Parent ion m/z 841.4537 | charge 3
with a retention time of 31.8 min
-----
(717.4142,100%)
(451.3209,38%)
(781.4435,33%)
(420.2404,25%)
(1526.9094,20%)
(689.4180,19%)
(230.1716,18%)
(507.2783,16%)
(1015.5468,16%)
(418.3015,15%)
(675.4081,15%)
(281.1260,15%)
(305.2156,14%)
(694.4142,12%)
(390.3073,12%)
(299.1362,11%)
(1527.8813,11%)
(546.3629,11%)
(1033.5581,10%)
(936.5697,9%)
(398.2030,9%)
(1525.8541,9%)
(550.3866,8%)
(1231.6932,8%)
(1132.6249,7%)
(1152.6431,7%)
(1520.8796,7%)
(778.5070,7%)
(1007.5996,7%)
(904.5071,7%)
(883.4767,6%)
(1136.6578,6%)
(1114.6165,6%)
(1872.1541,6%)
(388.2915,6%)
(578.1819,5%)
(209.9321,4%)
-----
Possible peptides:
1) (+304.21)-DSPLPSNVQQGSNISNEK(+304.21) | 0.90
Precursor error: +4.9 ppm; Intensity explained: 57%; Bond coverage: 8 of 17; Protein match: TBC1 domain family member 8B (Tbc1d8b, A3KGB4); Taxon: Mus musculus; Precursor neutral mass: 2521.339 Da
Explained peaks: 717.4142 (b4); 451.3209 (y1); 781.4435 (y4); 420.2404 (b1); 689.4180 (a4); 507.2783 (b2); 1015.5468 (b7); 281.1260 (internal-PSN-H2O); 305.2156 (cleaved tag); 694.4142 (y3); 299.1362 (internal-PSN); 1114.6165 (b8)
Apparently also in the isolation window: (+304.21)-IQEAGTEVVK(+304.21) (2+, m/z 841.50): 546.3629 (b2); 675.4081 (b3); 778.5070 (y4); 904.5071 (b6); 936.5697 (y6); 1033.5581 (b7); 1132.6249 (b8); 1136.6578 (y8); 1231.6932 (b9)

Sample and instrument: The material is from Mus musculus. Experimental condition: material: medial prefrontal cortex. Proteins were subjected to digestion with trypsin. Measurements were performed with Orbitrap Fusion Lumos as the instrument.